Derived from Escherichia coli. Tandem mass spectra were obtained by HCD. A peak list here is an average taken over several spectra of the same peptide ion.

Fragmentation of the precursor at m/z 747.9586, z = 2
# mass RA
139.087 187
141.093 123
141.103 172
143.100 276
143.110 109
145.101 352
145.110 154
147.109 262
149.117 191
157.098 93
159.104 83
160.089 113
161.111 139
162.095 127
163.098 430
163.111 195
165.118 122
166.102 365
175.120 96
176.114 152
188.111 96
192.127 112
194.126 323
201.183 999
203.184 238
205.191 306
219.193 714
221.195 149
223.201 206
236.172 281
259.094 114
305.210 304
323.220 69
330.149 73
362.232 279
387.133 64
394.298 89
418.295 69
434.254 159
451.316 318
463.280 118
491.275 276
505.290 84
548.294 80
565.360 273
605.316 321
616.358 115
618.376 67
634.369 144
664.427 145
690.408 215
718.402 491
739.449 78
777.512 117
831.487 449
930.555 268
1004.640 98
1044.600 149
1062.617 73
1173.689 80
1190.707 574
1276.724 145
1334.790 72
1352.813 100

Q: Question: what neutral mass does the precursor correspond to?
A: 1493.903 Da, where the mass equals 2 times (m/z − 1.00728).

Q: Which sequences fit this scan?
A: [iTRAQ8plex]-GEGGILVNK[iTRAQ8plex]
Est. probability: 99%
Alternatives: none found

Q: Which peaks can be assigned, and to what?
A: 451.32 is y1 | 565.36 is y2 | 664.43 is y3 | 777.51 is y4 | 1004.64 is y7 | 362.23 is b1 | 491.28 is b2 | 548.29 is b3 | 605.32 is b4 | 718.40 is b5 | 831.49 is b6 | 930.56 is b7 | 1044.60 is b8 | 463.28 is a2 | 690.41 is a5 | 739.45 is p-NH3(2+) | 305.21 is whole tag

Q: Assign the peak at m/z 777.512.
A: Identity of m/z 777.512: y4 - the last 4 residues (LVNK), charge 1+.

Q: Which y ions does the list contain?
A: y1, y2, y3, y4 and y7.

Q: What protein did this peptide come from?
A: Fumarate reductase flavoprotein subunit (frdA, P00363), residues 250 to 258.

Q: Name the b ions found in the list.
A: b1, b2, b3, b4, b5, b6, b7 and b8.